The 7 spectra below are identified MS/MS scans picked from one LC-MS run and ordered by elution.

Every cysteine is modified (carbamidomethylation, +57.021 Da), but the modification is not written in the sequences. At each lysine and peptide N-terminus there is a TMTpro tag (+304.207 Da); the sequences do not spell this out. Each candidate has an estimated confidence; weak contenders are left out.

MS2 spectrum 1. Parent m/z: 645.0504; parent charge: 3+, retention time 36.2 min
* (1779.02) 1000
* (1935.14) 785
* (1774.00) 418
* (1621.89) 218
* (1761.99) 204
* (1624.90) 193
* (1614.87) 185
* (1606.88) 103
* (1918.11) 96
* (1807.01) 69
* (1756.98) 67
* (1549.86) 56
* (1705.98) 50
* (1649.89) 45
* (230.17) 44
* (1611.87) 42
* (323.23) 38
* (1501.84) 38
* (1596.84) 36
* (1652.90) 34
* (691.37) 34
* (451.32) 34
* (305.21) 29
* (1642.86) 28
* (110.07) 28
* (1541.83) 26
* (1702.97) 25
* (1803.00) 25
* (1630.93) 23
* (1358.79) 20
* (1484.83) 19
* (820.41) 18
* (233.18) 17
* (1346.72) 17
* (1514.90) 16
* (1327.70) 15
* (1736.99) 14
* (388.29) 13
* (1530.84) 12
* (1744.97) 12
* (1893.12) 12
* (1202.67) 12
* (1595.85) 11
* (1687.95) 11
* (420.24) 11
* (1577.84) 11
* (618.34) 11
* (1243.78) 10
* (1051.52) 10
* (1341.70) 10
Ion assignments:
y1 451.32
b1 420.24
b3 691.37
b4 820.41
cleaved tag 305.21
Proposed peptide: DRDEMVKK, very likely, 90%
Protein's organism: Rattus norvegicus | Measured neutral mass: 1932.129 Da | Residues the ladder does not order: R2-D3, M5-K7

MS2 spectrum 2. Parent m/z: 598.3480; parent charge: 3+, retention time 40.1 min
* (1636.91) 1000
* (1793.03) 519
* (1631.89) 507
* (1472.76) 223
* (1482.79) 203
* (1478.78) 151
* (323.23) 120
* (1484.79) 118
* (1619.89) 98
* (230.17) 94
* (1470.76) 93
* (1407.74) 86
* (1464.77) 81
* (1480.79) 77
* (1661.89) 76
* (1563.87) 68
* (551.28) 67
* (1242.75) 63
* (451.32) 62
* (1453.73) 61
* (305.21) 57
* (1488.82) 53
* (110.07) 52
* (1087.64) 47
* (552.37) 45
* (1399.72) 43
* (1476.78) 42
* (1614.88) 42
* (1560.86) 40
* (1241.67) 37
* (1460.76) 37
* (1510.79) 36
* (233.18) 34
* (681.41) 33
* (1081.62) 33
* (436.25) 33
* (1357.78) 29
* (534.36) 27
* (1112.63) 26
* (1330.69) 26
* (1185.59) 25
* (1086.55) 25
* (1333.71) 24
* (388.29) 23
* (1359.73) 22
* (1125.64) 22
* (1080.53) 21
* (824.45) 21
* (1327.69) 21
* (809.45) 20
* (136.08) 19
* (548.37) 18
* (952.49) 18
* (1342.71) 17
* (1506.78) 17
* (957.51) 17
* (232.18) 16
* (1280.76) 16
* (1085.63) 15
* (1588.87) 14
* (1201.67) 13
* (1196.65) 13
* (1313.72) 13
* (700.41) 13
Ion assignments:
y1 451.32
y2 552.37
y3 681.41
y5 1242.75
y6 1357.78
b1 436.25
b2 551.28
b4 1112.63
b5 1241.67
b6 1342.71
y2-H2O 534.36
prec 1793.03
cleaved tag 305.21
Proposed peptide: MDKEETK, very likely, 90%
Protein's organism: Rattus norvegicus | Measured neutral mass: 1792.022 Da | Residues the ladder does not order: K3-E4

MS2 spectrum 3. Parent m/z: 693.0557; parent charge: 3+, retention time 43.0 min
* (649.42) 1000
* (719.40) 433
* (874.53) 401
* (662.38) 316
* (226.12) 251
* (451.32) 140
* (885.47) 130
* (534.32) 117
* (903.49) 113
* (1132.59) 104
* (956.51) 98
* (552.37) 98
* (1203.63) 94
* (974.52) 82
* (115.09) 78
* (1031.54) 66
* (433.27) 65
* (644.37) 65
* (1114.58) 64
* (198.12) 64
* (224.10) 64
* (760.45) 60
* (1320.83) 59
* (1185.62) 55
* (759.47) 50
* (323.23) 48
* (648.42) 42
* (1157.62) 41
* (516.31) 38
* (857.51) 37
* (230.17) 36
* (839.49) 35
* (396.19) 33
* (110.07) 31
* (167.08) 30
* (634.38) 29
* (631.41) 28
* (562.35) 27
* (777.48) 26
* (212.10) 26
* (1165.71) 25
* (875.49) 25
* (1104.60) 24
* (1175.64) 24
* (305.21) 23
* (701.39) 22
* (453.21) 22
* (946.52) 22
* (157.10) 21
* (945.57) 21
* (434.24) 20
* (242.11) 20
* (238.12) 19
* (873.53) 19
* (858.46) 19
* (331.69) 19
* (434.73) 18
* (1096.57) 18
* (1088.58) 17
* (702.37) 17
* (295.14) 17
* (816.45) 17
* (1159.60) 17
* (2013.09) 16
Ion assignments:
y1 451.32
y2 552.37
y3 649.42
y4 777.48
y5 874.53
y6 945.57
y15++ 858.46
b2 433.27
b3 534.32
b4 662.38
b5 719.40
b6 816.45
b7 903.49
b8 974.52
b9 1031.54
b10 1132.59
b11 1203.63
y3-H2O 631.41
y4-H2O 759.47
y4-NH3 760.45
y5-NH3 857.51
b3-H2O 516.31
b4-H2O 644.37
b5-H2O 701.39
b5-NH3 702.37
b7-H2O 885.47
b8-H2O 956.51
b10-H2O 1114.58
b11-H2O 1185.62
a4 634.38
a7 875.49
a8 946.52
a10 1104.60
a11 1175.64
int. PQ-CO 198.12
int. GPS-H2O 224.10
int. PQ 226.12
int. GPS 242.11
cleaved tag 305.21
Proposed peptide: GATQGPSAGTAPQPTK, near certain, 99%
Protein's organism: Rattus norvegicus | Measured neutral mass: 2076.145 Da | Residues the ladder does not order: none

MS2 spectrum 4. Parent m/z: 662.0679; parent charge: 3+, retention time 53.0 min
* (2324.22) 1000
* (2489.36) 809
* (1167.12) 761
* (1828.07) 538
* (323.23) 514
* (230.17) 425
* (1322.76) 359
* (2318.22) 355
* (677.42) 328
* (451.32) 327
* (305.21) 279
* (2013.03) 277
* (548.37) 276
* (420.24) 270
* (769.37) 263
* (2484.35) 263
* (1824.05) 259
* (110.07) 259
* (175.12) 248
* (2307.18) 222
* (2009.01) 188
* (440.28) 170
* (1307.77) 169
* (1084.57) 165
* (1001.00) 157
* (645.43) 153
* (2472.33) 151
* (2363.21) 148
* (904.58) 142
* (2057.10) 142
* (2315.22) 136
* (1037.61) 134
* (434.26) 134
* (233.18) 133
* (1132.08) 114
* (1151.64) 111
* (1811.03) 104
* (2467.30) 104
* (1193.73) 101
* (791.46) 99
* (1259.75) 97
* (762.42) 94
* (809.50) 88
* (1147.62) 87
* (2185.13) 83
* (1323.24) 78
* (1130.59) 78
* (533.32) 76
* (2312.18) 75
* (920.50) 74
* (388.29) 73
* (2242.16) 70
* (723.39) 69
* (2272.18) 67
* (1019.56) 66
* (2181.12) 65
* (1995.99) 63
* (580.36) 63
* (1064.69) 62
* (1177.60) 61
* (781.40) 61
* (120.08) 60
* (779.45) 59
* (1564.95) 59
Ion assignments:
y1 451.32
y2 580.36
y3 677.42
y4 791.46
y5 920.50
y6 1019.56
y8 1564.95
b1 420.24
b2 533.32
b4 1064.69
b5 1193.73
b6 1307.77
cleaved tag 305.21
Proposed peptide: DLKVENPEK, very likely, 90%
Protein's organism: Rattus norvegicus | Measured neutral mass: 1983.182 Da | Residues the ladder does not order: none

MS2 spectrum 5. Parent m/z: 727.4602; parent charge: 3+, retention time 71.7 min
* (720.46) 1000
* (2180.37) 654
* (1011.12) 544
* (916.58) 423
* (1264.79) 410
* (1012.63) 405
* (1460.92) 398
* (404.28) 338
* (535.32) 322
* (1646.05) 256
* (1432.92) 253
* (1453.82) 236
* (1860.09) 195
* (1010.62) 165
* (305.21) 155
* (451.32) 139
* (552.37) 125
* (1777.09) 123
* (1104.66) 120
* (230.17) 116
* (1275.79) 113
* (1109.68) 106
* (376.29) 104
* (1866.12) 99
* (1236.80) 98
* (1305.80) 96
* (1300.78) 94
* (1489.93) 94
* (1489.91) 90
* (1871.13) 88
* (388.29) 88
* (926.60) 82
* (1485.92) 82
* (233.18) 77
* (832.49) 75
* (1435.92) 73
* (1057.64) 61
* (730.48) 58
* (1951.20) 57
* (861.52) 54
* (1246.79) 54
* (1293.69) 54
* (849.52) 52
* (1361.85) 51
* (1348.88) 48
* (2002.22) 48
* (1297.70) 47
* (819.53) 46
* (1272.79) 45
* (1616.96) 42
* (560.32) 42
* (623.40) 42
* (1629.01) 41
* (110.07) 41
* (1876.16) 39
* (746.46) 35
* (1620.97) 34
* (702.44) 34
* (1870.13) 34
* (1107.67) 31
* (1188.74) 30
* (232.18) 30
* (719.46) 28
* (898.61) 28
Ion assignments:
y1 451.32
y2 552.37
y3 623.40
y4 720.46
y5 819.53
y6 916.58
y7 1348.88
y8 1435.92
y10 1646.05
y11 1777.09
b1 404.28
b2 535.32
b5 832.49
b6 1264.79
b7 1361.85
b8 1460.92
b10 1629.01
y4-H2O 702.44
b6-H2O 1246.79
a1 376.29
a6 1236.80
a8 1432.92
prec 2180.37
int. PLSK 730.48
int. PLSKPV 926.60
cleaved tag 305.21
Proposed peptide: VMPLSKPVPATK, near certain, 99%
Protein's organism: Rattus norvegicus | Measured neutral mass: 2179.359 Da | Residues the ladder does not order: P3-L4

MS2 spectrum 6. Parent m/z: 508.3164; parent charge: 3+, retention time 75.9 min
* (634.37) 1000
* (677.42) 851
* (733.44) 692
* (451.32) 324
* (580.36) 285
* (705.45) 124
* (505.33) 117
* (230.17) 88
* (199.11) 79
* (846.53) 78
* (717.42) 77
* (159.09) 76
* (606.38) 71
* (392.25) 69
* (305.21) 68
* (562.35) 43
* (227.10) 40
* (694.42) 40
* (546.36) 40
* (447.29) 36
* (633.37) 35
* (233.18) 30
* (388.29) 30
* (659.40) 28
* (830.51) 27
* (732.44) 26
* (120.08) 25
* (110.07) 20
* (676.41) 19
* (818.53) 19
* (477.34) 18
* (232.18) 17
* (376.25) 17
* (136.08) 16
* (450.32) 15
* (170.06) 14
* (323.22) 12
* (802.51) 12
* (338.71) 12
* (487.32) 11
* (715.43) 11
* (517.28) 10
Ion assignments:
y1 451.32
y2 580.36
y3 677.42
b1 392.25
b2 505.33
b3 634.37
b4 733.44
b5 846.53
y2-H2O 562.35
y3-H2O 659.40
b2-H2O 487.32
b4-H2O 715.43
a2 477.34
a3 606.38
a4 705.45
a5 818.53
int. PE-CO 199.11
int. PE 227.10
cleaved tag 305.21
Proposed peptide: SLEVIPEK, near certain, 99%
Protein's organism: Rattus norvegicus | Measured neutral mass: 1521.927 Da | Residues the ladder does not order: none

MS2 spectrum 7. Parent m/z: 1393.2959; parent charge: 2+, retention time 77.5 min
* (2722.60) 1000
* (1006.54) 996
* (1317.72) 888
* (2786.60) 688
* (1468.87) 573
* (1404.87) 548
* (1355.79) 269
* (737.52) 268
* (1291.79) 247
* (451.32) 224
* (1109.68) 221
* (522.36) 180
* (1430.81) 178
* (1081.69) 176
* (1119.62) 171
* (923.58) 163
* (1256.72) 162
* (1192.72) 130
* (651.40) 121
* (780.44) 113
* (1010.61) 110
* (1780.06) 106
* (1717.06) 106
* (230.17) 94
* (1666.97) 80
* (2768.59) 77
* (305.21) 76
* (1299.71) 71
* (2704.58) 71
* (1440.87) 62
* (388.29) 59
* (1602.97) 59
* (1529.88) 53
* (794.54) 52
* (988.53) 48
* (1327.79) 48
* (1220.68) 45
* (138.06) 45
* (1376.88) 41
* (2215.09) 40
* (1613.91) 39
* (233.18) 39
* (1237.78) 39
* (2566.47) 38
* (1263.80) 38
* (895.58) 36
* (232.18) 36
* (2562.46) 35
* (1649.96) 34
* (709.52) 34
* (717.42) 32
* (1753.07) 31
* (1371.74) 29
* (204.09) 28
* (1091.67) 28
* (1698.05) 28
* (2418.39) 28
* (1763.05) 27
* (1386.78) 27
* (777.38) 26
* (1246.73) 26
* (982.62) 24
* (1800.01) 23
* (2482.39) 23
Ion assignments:
y1 451.32
y2 522.36
y3 651.40
y4 780.44
y6 1006.54
y7 1119.62
y8 1220.68
y9 1317.72
y10 1430.81
y11 1529.88
b1 737.52
b2 794.54
b3 923.58
b4 1010.61
b5 1109.68
b6 1256.72
b7 1355.79
b8 1468.87
b10 1666.97
b11 1780.06
y6-H2O 988.53
y9-H2O 1299.71
b5-H2O 1091.67
b6-CH4SO 1192.72
b7-CH4SO 1291.79
b8-CH4SO 1404.87
b10-CH4SO 1602.97
a1 709.52
a3 895.58
a4 982.62
a5 1081.69
a7 1327.79
a8 1440.87
cleaved tag 305.21
Proposed peptide: KGESVM[+15.9949]VLPTLPEEEAK, near certain, 99%
Protein's organism: Rattus norvegicus | Measured neutral mass: 2784.577 Da | Residues the ladder does not order: P12-E13

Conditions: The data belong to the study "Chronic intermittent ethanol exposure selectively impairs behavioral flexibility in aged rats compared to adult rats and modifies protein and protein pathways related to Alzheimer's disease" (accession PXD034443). This one is from Rattus norvegicus. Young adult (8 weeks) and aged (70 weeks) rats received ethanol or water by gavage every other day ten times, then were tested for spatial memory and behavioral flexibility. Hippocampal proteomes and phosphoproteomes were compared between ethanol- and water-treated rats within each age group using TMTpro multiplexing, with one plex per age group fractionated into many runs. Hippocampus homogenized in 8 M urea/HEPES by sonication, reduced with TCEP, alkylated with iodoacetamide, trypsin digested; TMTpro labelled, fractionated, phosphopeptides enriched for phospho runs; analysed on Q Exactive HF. Sample details: material: hippocampus; time: young adult (8 weeks old at start); tmt mix: ethanol gavage and water gavage rats; fraction: 2. The protease here was trypsin. For these measurements the instrument was Q Exactive HF.